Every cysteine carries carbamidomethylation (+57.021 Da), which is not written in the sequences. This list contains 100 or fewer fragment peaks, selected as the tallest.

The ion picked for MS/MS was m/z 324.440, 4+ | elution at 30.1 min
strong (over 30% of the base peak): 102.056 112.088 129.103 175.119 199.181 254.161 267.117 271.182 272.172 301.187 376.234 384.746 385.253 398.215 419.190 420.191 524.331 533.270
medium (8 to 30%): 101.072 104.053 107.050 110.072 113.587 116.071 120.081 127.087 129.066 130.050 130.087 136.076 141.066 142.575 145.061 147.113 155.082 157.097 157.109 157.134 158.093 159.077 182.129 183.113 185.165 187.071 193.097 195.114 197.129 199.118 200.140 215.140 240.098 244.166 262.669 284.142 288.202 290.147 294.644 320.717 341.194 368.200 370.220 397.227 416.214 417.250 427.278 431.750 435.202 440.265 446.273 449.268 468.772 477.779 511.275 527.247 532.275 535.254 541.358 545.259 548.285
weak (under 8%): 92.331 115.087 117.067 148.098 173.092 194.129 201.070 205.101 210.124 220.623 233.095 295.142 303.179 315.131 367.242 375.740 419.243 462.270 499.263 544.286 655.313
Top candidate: RPSGEQVPIRR [secure, 99%]
Mods: none
Molecular formula: C54H95N21O16
Calculated mass: 1293.7266 Da
Explained intensity: 38%
Backbone bonds with an ion: 7 of 10
Organism: Mus musculus
Precursor neutral mass: 1293.731 Da
Explained peaks:
* 101.072 = imm(Q)
* 102.056 = imm(E)
* 112.088 = imm(R-NH3)
* 157.109 = y(1)-H2O
* 158.093 = y(1)-NH3
* 175.119 = y(1)
* 254.161 = b(2)
* 262.669 = y(4)-NH3 2+
* 271.182 = y(4) 2+
* 315.131 = internal GEQ
* 320.717 = y(5) 2+
* 341.194 = b(3)
* 370.220 = a(4)
* 376.234 = y(6)-NH3 2+
* 384.746 = y(6) 2+
* 398.215 = b(4)
* 427.278 = y(3)-NH3
* 440.265 = y(7)-H2O 2+
* 449.268 = y(7) 2+
* 468.772 = y(8)-H2O 2+
* 477.779 = y(8) 2+
* 524.331 = y(4)-NH3
* 541.358 = y(4)
* 655.313 = b(6)

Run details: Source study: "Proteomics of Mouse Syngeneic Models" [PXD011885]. The sample is from Mus musculus. The digest was prepared with trypsin. Acquired on Q Exactive with HCD.